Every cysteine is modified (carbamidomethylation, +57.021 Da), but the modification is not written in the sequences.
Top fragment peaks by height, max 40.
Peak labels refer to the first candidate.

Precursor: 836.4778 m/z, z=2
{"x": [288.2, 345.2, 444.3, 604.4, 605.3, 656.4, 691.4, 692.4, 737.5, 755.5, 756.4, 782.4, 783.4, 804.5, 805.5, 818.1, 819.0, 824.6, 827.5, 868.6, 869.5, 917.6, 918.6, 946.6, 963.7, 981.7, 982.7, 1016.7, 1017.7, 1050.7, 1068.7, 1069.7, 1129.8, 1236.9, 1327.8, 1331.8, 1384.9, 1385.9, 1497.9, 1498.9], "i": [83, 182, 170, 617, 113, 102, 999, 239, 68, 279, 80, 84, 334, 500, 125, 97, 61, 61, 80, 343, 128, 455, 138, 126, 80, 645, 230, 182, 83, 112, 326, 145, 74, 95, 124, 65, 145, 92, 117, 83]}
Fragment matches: 288.2 is y(2); 345.2 is y(3); 444.3 is y(4); 604.4 is y(5); 691.4 is y(6); 804.5 is y(7); 917.6 is y(8); 1016.7 is y(9); 1129.8 is y(10); 1331.8 is y(12); 656.4 is b(7); 755.5 is b(8); 868.6 is b(9); 981.7 is b(10); 1068.7 is b(11); 1327.8 is b(13); 1384.9 is b(14); 1497.9 is b(15); 737.5 is b(8)-H2O; 963.7 is b(10)-H2O; 1050.7 is b(11)-H2O; 827.5 is precursor-H2O^2; 605.3 is y(5) isotope; 692.4 is y(6) isotope; 756.4 is b(8) isotope; 805.5 is y(7) isotope; 869.5 is b(9) isotope; 918.6 is y(8) isotope; 982.7 is b(10) isotope; 1017.7 is y(9) isotope; 1069.7 is b(11) isotope; 1385.9 is b(14) isotope; 1498.9 is b(15) isotope
Potential peptides:
* AGVISDLVLLSCVGIR (0.99)
Precursor error: +1.3 ppm
Backbone bonds with an ion: 11 of 15
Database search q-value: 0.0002
Protein: acetylglutamate kinase (CHLRE_01g015000v5, A8HPI1)
Protein's organism: Chlamydomonas reinhardtii
Stretches of unproven order: A1-I4, S5-D6

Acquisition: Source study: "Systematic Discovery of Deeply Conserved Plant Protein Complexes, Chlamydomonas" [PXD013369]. The sample was sourced from Chlamydomonas reinhardtii. Sample conditions: run type: fraction series; strain: UTEX 2337 (cell wall-less); material: whole cells; extract: nuclear extract (CelLytic PN kit); method: size exclusion fractionation (BioSep-SEC-s4000), Orbitrap Fusion; fraction: 27. The protein sample was treated with trypsin for digestion. Fragment tolerance: 0.5 m/z.